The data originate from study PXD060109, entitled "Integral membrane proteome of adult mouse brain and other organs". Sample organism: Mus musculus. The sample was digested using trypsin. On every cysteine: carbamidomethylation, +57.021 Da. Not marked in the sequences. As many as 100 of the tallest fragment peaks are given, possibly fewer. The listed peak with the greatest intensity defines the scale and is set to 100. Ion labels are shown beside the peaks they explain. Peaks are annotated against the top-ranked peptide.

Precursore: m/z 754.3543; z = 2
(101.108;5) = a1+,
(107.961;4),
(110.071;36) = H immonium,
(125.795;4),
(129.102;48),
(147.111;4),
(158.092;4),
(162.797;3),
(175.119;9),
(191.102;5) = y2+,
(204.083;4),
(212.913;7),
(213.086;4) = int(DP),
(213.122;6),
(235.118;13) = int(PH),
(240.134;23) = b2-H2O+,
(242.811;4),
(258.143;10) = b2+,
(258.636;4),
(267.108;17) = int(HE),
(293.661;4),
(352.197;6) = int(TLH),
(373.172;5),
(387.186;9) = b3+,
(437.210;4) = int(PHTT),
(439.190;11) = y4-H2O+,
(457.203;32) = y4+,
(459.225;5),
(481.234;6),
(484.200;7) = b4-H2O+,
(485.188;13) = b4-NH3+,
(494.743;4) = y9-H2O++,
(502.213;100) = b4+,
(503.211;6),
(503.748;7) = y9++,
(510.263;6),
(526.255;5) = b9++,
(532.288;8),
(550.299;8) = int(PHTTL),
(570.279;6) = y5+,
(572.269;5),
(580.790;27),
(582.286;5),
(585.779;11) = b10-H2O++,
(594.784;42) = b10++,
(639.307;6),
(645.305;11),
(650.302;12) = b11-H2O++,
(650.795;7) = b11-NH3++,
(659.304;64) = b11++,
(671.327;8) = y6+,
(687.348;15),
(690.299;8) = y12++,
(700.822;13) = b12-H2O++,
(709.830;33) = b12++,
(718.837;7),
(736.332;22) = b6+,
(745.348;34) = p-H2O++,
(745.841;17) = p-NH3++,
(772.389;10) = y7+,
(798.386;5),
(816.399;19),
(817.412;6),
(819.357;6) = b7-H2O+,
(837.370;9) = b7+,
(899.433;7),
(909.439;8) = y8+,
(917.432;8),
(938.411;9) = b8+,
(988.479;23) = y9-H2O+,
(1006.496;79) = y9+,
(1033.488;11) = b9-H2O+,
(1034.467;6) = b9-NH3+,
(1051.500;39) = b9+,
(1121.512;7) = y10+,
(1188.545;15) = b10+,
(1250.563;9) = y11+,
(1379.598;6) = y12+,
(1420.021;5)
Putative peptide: KEEDPHTTLHETA
Estimated probability: 99%
Other contenders: nothing close
Modified residues: none | Molecular formula: C63H98N18O25 | Calculated monoisotopic mass: 1506.6951 Da | Mass error: -0.7 ppm | Bonds covered: 12 of 12 | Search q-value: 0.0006 | Neutral mass: 1506.694 Da